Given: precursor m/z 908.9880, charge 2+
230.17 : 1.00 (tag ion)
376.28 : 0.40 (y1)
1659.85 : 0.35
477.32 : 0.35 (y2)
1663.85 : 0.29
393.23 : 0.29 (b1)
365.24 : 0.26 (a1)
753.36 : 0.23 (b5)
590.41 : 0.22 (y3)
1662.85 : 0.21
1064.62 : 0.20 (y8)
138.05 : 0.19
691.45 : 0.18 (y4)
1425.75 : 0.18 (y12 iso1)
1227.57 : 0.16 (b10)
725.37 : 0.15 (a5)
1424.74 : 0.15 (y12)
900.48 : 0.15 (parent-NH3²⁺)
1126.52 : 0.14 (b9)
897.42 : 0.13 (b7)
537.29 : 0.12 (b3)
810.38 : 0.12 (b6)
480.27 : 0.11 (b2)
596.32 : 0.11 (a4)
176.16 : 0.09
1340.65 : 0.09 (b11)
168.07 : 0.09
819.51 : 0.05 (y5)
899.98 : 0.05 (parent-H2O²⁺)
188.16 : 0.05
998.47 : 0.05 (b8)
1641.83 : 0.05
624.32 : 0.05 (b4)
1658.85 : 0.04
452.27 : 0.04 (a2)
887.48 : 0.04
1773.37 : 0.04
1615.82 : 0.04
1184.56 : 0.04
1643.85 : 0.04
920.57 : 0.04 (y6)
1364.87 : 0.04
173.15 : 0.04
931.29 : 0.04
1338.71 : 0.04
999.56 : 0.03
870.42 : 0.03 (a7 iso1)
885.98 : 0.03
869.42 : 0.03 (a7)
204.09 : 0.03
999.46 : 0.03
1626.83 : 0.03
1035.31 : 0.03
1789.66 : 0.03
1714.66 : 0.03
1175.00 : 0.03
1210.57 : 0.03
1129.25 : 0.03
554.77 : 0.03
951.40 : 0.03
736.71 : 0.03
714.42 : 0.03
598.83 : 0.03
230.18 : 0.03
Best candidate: [TMT6plex]-YSGSEGSTQTLTK[TMT6plex]
Match confidence: 0.99
Mods: a TMT 6/10/11-plex tag on the N-terminus and a TMT 6/10/11-plex tag on K13; Molecular formula: C72[13C]8H131N17[15N]2O28; Theoretical neutral mass: 1815.9620 Da; Matched intensity: 69%; Backbone bonds with an ion: 12 of 12; From protein: Protein S100-P (S100P, P25815); Protein positions: 18-30; Residues the ladder does not order: none

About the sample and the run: Organism(s): Homo sapiens. Sample conditions: material: lung tissue; clinical group: never-smoker lung adenocarcinoma without EGFR or ALK alteration; extract: tryptic peptides, high-pH reversed-phase fraction, global proteome; fraction: 18. Digestion protease: trypsin. Mass spectrometer: Q Exactive. Fragmentation method: HCD.